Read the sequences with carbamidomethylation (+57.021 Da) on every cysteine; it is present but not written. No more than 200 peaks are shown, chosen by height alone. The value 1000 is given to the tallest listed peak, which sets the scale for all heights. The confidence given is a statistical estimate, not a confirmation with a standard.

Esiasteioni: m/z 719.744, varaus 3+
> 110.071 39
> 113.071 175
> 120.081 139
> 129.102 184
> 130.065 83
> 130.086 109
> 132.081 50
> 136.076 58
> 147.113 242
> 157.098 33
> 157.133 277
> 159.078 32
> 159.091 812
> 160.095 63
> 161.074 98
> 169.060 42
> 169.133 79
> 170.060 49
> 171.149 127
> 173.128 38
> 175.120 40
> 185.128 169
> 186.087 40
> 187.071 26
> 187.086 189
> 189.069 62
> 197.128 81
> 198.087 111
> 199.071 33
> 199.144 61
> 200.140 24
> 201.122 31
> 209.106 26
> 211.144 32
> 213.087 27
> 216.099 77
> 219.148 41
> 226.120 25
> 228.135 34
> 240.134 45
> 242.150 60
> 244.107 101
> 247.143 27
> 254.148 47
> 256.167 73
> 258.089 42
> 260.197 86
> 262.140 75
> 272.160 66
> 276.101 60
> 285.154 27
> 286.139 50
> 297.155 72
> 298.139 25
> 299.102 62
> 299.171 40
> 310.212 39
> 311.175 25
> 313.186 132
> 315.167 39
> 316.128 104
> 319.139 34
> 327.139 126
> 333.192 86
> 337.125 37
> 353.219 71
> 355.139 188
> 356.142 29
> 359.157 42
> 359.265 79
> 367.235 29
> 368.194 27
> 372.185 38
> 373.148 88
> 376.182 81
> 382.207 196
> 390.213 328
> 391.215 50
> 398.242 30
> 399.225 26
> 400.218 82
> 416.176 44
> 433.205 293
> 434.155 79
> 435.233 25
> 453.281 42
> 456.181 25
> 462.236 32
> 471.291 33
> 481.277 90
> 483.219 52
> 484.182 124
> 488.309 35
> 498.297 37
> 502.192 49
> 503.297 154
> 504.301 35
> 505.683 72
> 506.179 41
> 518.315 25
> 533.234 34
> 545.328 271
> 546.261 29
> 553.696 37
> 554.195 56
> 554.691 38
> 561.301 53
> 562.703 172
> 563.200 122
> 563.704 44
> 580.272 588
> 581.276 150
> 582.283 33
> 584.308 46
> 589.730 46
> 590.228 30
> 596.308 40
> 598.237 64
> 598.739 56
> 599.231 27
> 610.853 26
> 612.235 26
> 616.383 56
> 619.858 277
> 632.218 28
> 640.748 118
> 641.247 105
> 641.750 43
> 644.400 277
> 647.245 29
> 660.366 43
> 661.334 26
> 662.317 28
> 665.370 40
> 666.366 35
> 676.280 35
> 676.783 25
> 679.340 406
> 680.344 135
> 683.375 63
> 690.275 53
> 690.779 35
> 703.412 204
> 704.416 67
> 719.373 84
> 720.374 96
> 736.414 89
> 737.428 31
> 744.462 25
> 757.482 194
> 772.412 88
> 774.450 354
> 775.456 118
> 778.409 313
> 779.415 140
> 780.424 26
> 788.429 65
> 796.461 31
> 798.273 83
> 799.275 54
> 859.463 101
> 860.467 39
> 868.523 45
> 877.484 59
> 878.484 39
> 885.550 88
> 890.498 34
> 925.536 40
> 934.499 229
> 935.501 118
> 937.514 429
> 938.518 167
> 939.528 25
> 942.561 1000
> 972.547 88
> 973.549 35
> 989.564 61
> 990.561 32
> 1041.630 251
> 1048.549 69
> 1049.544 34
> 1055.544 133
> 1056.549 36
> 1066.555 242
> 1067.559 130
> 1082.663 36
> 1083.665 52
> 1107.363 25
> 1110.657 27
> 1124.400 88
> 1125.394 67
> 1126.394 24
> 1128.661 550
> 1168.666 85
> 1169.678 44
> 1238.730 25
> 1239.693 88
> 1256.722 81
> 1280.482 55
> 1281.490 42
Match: AHPLVFAPGVPVIAQVVGTER
P(correct): 90%
Lower-ranked matches: -
Mods: none; Calculated mass: 2156.2106 Da; Share of listed intensity explained: 7%; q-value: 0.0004; Protein: Phospholipase D2 (Pld2, P97813); Residues: 54-74; Taxon: Mus musculus; Order taken from the database: A1-H2, P3-V5, P8-G9, P11-V12, G18-E20
What each peak is:
- Imm-F, 120.08
- y8+, 859.46
- b7+, 736.41
- y9+, 972.55
- b6++, 333.19
- y11+, 1168.67
- y7+, 788.43
- b10+, 989.56
- y5+, 561.30
- y11+ iso1, 1169.68
- y6+, 660.37
- b6+, 665.37
- y1+, 175.12
- Imm-H, 110.07
- y8+ iso1, 860.47
- y9+ iso1, 973.55
- b9+, 890.50
- b10+ iso1, 990.56
- y4+, 462.24
- b4-H2O++, 201.12
- b2+, 209.11
- b5+, 518.32
Probably co-isolated: EGWEYASLIGWK (2+, m/z 719.85): y1+ 147.11, b2+ 187.07, b3+ 373.15, y3+ 390.21, b4+ 502.19, y4+ 503.30, y5+ 616.38, y6+ 703.41, y7+ 774.45, y8+ 937.51, y9+ 1066.56

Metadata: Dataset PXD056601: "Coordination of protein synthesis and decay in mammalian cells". Taxonomy: Mus musculus. Digested with trypsin. Which instrument and fragmentation? Orbitrap Exploris 480 and HCD.